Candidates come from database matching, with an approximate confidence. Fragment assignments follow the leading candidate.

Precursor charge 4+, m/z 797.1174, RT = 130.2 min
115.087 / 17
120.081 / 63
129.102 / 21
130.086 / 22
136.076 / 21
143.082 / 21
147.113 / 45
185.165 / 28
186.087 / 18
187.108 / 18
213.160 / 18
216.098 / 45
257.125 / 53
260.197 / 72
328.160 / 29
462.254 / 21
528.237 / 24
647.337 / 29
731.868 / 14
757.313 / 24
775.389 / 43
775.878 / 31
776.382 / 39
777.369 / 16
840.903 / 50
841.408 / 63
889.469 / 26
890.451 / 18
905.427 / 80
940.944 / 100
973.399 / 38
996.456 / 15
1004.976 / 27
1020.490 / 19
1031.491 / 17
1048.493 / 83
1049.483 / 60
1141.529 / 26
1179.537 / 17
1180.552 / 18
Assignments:
147.113	y1
260.197	y2
462.254	y4
647.337	y6
776.382	y7
889.469	y8
1020.490	y9
731.868	y13++
775.389	y14++
840.903	y15++
905.427	y16++
940.944	y17++
1004.976	y18++
1048.493	y19++
1141.529	y21++
143.082	b2
257.125	b3
328.160	b4
528.237	b6
757.313	b8
129.102	y1-H2O
130.086	y1-NH3
996.456	y18-NH3++
973.399	b10-H2O
115.087	a2
186.087	AN internal
187.108	SV internal
216.098	SQ internal
120.081	Imm-F
841.408	y15++ 13C
Possible sequences:
  AANAAENDFSVSQAEMSSRQAMLENASDIK: 99%
Cleavages seen: 20 of 29 | Taxon: Homo sapiens | Neutral mass: 3184.440 Da

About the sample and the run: Material from Homo sapiens was analysed. Digested with trypsin. Fragmented using HCD.